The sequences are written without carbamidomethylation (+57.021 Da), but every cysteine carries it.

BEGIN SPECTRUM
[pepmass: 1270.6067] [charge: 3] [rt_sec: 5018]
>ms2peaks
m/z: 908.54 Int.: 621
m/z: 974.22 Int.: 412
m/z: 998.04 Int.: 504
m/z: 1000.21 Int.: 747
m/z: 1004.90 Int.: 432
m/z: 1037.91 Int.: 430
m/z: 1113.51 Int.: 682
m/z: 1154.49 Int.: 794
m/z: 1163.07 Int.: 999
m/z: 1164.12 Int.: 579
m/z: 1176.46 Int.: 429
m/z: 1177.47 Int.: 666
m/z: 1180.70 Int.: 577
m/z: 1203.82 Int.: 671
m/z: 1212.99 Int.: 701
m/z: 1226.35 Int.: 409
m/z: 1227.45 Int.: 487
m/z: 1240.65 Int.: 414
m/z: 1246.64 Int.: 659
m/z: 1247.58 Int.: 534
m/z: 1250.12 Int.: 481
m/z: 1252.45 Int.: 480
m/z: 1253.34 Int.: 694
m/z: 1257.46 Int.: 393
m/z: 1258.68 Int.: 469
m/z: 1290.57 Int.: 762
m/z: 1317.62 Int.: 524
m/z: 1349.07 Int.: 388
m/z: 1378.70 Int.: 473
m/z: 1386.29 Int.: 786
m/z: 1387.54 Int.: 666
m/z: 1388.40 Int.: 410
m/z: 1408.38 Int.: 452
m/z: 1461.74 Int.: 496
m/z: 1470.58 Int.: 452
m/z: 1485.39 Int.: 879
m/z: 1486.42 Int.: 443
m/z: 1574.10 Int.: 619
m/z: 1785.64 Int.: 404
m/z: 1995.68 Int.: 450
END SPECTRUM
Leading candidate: WQAHGPLVSTVNPADNQPIAEVVEGSLEDYEEGMK
Confidence in the match: probable
Modified residues: none
Calculated mass: 3808.7890 Da
Error: +2.4 ppm
Bond coverage: 9 of 34
Measured neutral mass: 3808.798 Da
Fragment annotation:
908.54 b17^2
998.04 y18^2
1000.21 y8
1113.51 b21^2 or y9
1163.07 b22^2
1176.46 b11 or y21^2
1212.99 b23^2
1257.46 y11
1290.57 b12
1317.62 y24^2
1349.07 b26^2
1386.29 y12
1470.58 b28^2
1485.39 y13
1486.42 y13 isotope

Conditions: The protein sample was treated with trypsin for digestion. Fragmentation type: CID. Fragment tolerance: 0.5 m/z.